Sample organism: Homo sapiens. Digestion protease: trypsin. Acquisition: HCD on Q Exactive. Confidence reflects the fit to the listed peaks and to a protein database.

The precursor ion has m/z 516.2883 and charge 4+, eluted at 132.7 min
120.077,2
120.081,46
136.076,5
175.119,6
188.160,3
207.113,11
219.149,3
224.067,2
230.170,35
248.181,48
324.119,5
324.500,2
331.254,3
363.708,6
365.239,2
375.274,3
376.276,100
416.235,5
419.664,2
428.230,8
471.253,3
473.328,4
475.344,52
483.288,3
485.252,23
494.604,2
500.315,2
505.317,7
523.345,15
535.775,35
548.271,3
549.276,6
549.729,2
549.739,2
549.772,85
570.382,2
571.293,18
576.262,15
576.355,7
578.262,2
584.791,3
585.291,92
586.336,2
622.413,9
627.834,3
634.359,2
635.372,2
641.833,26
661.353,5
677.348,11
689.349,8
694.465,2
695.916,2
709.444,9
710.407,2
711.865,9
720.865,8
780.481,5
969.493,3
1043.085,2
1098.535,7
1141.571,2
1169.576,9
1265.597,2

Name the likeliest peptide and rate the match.
1. (tmt)-RNPEENEAIASFVK(tmt) [0.99]

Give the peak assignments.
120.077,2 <unknown>
120.081,46 <immonium F>
136.076,5 <unknown>
175.119,6 <unknown>
188.160,3 <unknown>
207.113,11 <unknown>
219.149,3 <unknown>
224.067,2 <unknown>
230.170,35 <intact tag>
248.181,48 <unknown>
324.119,5 <unknown>
324.500,2 <unknown>
331.254,3 <unknown>
363.708,6 <b4++>
365.239,2 <unknown>
375.274,3 <unknown>
376.276,100 <y1>
416.235,5 <unknown>
419.664,2 <unknown>
428.230,8 <b5++>
471.253,3 <unknown>
473.328,4 <unknown>
475.344,52 <y2>
483.288,3 <b2-NH3>
485.252,23 <b6++>
494.604,2 <unknown>
500.315,2 <b2>
505.317,7 <unknown>
523.345,15 <unknown>
535.775,35 <unknown>
548.271,3 <unknown>
549.276,6 <unknown>
549.729,2 <unknown>
549.739,2 <unknown>
549.772,85 <b7++>
570.382,2 <unknown>
571.293,18 <unknown>
576.262,15 <unknown>
576.355,7 <unknown>
578.262,2 <unknown>
584.791,3 <unknown>
585.291,92 <b8++>
586.336,2 <unknown>
622.413,9 <y3>
627.834,3 <unknown>
634.359,2 <unknown>
635.372,2 <unknown>
641.833,26 <b9++>
661.353,5 <unknown>
677.348,11 <b10++>
689.349,8 <unknown>
694.465,2 <unknown>
695.916,2 <unknown>
709.444,9 <y4>
710.407,2 <unknown>
711.865,9 <b11-H2O++>
720.865,8 <b11++>
780.481,5 <y5>
969.493,3 <b6>
1043.085,2 <unknown>
1098.535,7 <b7>
1141.571,2 <unknown>
1169.576,9 <b8>
1265.597,2 <unknown>

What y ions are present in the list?
y1, y2, y3, y4 and y5.

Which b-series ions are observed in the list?
b2, b4, b5, b6, b7, b8, b9, b10 and b11.